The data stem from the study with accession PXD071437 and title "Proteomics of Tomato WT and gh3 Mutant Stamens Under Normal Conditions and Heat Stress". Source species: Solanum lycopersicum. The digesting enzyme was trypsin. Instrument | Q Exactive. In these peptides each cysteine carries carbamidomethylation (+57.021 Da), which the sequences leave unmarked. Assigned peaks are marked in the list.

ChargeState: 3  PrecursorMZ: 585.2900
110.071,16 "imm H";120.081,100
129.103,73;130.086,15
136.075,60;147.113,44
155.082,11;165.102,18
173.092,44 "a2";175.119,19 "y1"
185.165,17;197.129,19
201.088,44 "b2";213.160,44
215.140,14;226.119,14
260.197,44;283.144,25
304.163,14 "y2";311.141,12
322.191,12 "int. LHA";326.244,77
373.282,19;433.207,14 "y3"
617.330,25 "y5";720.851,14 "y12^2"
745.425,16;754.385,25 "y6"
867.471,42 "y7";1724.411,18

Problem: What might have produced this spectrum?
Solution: AELTEEDVLHAIEER (very high, 99%)

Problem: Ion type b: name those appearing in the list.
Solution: b2.

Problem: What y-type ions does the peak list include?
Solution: y1, y2, y3, y5, y6, y7 and y12.